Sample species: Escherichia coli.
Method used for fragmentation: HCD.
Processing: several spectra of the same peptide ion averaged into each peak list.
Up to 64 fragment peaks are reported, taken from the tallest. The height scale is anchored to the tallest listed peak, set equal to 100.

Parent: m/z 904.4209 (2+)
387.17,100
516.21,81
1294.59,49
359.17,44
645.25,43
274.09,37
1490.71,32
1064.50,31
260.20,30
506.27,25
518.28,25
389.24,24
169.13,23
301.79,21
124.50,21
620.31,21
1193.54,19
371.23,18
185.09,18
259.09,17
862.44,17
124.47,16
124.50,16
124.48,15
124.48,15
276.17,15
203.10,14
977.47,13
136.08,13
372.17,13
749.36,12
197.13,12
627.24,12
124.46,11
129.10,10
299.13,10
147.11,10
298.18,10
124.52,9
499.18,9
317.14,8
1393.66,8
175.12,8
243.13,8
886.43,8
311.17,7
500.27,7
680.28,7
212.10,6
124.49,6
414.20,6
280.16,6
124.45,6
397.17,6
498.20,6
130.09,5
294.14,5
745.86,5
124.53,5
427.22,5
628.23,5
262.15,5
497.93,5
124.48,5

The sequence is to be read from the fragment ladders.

The neutral mass is 1806.827 Da for the 2+ precursor at m/z 904.4209.

y ions: C-terminus first, starting mass water plus a proton (19.018):
y1 175.12: +156.10 = R
y2 262.15: +87.03 = S
y4 506.27: +244.12 = a gap consistent with F + P, or L/I + M
y5 620.31: +114.04 = N
y6 749.36: +129.05 = E
y7 862.44: +113.08 = L/I
y8 977.47: +115.03 = D
y9 1064.50: +87.03 = S
y10 1193.54: +129.04 = E
y11 1294.59: +101.05 = T
y12 1393.66: +99.07 = V
y13 1490.71: +97.05 = P
From the last y ion to the whole peptide (MH+): 317.12 = a gap consistent with M + W

Sequence with mass gaps: <317.12>PVTESDLEN<244.12>SR. Each L may be isoleucine.

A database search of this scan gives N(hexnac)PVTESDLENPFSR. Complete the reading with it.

- N(hexnac): calculated 317.122, observed 317.12
- PF: calculated 244.121, observed 244.12
Total: 1806.827 Da calculated, 1806.827 Da from the precursor.

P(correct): 0.99
Annotated peaks: {"y1": 175.12, "y2": 262.15, "y4": 506.27, "y5": 620.31, "y6": 749.36, "y7": 862.44, "y8": 977.47, "y9": 1064.50, "y10": 1193.54, "y11": 1294.59, "y12": 1393.66, "y13": 1490.71, "y13^2": 745.86, "b2-18": 397.17, "internal PVT-18": 280.16, "internal PVT": 298.18, "internal NPF": 359.17, "internal PVTE": 427.22}